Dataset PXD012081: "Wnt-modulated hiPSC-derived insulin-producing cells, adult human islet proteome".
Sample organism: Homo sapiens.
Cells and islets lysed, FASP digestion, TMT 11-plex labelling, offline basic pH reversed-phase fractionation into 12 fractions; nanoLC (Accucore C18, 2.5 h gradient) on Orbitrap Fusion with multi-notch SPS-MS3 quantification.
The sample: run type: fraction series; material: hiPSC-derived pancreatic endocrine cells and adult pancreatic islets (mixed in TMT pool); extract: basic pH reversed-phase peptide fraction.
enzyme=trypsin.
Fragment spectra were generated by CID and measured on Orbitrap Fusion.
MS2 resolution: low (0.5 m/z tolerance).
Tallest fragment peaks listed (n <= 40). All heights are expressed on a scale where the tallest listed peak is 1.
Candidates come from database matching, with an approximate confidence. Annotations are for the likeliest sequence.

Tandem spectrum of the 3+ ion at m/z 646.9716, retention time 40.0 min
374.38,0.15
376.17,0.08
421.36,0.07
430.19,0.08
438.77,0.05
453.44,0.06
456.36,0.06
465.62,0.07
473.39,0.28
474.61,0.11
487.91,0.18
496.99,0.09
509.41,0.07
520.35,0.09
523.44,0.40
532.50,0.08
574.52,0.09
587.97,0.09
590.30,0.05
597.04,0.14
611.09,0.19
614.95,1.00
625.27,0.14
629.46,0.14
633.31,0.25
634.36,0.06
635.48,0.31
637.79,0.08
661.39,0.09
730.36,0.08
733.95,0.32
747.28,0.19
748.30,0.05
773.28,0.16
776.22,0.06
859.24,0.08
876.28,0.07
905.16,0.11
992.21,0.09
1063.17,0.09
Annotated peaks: y4++ = 374.38 | y1 = 376.17 | y5++ = 438.77 | b6++ = 453.44 | y2 = 473.39 | b7-H2O++ = 487.91 | b7++ = 496.99 | b8-H2O++ = 523.44 | b8++ = 532.50 | b9-H2O++ = 587.97 | b3 = 590.30 | b9++ = 597.04 | y3 = 633.31 | y3 13C = 634.36 | b4 = 661.39 | y4-NH3 = 730.36 | b11++ = 733.95 | y4 = 747.28 | y4 13C = 748.30 | b12-H2O++ = 773.28 | b5 = 776.22 | y5-NH3 = 859.24 | y5 = 876.28 | b6 = 905.16 | b7 = 992.21
Candidate sequences:
1) (tmt)-TC(cam)VADESAENC(cam)D(-h2o)K(tmt)	0.90
Formula: C72[13C]8H129N19[15N]2O30S2
Precursor error: +3.3 ppm
Explained intensity: 56%
Cleavages seen: 10 of 12
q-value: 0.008
Measured neutral mass: 1937.893 Da
Stretches of unproven order: T1-V3